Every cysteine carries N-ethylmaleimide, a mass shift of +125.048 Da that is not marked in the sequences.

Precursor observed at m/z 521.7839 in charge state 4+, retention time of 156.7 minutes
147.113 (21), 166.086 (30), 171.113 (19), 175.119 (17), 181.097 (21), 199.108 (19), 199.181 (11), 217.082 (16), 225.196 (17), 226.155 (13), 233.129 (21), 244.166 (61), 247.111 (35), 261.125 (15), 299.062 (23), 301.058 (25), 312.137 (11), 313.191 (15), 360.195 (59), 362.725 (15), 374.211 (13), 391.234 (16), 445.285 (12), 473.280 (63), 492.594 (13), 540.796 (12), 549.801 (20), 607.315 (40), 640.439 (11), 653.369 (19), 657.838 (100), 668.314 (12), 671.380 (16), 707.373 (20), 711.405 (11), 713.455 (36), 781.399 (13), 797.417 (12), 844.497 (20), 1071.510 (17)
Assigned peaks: y1 = 147.113, y2 = 244.166, y3 = 391.234, y9^2 = 549.801, y10^2 = 607.315, y11^2 = 657.838, y12^2 = 707.373, b2 = 247.111, b3 = 360.195, b4 = 473.280, b6 = 671.380, y2-H2O = 226.155, y3-NH3 = 374.211, y9-H2O^2 = 540.796, y14-H2O^2 = 797.417, b6-H2O = 653.369, a4 = 445.285, int PT-CO = 171.113, int PT-H2O = 181.097, int PT = 199.108, int TD = 217.082, int M[Oxidation]I = 261.125
Peptide call: VM[Oxidation]ILPTVTDEEAHKLFPK (prob. 99%)
Formula: C95H154N22O28S
Source protein: 1-Cys peroxiredoxin (Prx6b, Q9GPQ1)
Precursor neutral mass: 2083.106 Da

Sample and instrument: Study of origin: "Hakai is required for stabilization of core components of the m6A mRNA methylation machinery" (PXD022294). In terms of species, the sample is from Drosophila melanogaster. Experimental condition: strain: S2R+; material: cells; genotype: control knockdown (lacZ dsRNA). Proteins were digested with trypsin. Fragmentation: HCD; instrument: Q Exactive Plus.